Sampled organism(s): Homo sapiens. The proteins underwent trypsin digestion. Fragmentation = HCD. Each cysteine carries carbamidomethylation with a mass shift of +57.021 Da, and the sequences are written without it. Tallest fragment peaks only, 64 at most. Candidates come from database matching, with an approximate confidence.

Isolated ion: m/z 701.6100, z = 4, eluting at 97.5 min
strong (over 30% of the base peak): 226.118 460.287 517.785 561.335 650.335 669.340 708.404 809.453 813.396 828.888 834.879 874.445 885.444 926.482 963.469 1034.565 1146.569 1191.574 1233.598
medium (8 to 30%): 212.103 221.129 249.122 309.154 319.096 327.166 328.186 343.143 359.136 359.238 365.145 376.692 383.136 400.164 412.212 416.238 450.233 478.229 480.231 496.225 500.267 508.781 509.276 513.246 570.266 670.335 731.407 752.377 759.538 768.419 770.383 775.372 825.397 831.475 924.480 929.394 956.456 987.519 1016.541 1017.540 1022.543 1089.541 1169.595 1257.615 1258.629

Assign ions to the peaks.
{"359.238": "y3 +AIR", "460.287": "y4 +T", "561.335": "y5 +T", "708.404": "y6 +F", "809.453": "y7 +T", "1034.565": "y9 +PQ", "517.785": "y9^2+", "874.445": "y15^2+", "1017.540": "y18^2+ +ATN", "212.103": "b2 +NP", "343.143": "b3 +M", "400.164": "b4 +G", "513.246": "b5 +I", "570.266": "b6 +G", "669.340": "b7 +V", "770.383": "b8 +T", "828.888": "b16^2+", "885.444": "b17^2+ +I", "1258.629": "b24^2+", "1016.541": "y9-H2O", "508.781": "y9-H2O^2+", "509.276": "y9-NH3^2+", "383.136": "b4-NH3", "496.225": "b5-NH3", "752.377": "b8-H2O", "221.129": "FT-CO internal", "226.118": "PQ internal", "249.122": "FT internal", "309.154": "PQT-H2O internal", "327.166": "PQT internal", "478.229": "QTFT internal"}

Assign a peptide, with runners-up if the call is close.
{"NPMGIGVTATNFTTHNIPQTFTTAIR": "99%"}

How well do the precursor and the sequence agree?
A theoretical m/z of 701.6104 puts the error at -0.5 ppm.

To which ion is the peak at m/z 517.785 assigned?
Peak m/z 517.785 -> y9^2+: the last 9 residues (PQTFTTAIR), charge 2+.